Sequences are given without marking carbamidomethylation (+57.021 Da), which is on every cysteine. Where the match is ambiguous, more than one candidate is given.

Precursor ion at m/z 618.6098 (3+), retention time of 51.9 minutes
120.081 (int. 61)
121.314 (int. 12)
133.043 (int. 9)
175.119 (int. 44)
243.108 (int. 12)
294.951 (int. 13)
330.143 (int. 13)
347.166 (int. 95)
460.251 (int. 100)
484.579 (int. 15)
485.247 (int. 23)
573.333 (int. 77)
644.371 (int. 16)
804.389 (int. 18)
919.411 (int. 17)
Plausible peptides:
#1 DMNQGELFDCALLGDR: highly likely, 90%
Modified residues: only the fixed ones; Elemental formula: C76H120N22O28S2; Theoretical neutral mass: 1852.8084 Da; Taxon: Homo sapiens; Neutral mass: 1852.808 Da; Order not shown by the fragments: D1-C10, G14-D15
Fragment annotation: imm F at 120.081 | imm C(cam) at 133.043 | y1 at 175.119 | internal NQ at 243.108 | y3-NH3 at 330.143 | y3 at 347.166 | y4 at 460.251 | y5 at 573.333 | y6 at 644.371

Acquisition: The sample comes from Homo sapiens. Enzyme used for proteolysis: trypsin. The spectra come from Q Exactive, and fragmentation was by HCD.